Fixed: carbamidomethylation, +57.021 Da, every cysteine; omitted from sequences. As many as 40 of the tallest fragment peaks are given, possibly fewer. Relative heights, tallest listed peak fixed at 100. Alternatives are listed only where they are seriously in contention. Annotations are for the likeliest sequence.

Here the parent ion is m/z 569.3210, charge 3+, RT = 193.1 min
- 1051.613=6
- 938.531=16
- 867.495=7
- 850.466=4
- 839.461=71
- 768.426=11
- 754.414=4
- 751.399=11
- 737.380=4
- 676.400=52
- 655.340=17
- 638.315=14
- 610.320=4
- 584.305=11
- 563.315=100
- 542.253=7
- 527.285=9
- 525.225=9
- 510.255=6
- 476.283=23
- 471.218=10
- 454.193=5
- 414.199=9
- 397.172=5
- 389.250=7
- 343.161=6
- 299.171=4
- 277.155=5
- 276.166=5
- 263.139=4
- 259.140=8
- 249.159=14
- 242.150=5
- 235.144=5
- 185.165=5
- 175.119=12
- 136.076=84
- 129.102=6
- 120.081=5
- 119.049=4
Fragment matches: y1 175.119; y2 276.166; y3 389.250; y4 476.283; y5 563.315; y6 676.400; y7 839.461; y8 938.531; y9 1051.613; b2 242.150; b4 471.218; b5 584.305; b6 655.340; b7 768.426; b8 867.495; y2-NH3 259.140; b4-NH3 454.193; b6-NH3 638.315; b7-NH3 751.399; b8-NH3 850.466; int VY-CO 235.144; int YL-CO 249.159; int VY 263.139; int YL 277.155; int NLA 299.171; int DNL 343.161; int DNLA 414.199; immonium Y 136.076
Top candidate: IQDNLALVYLSSITR - 99%
Calculated mass: 1704.9410 Da | Explained intensity: 88% | Measured neutral mass: 1704.941 Da

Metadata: Peptides were produced with trypsin as the protease. Acquisition was done on Q Exactive.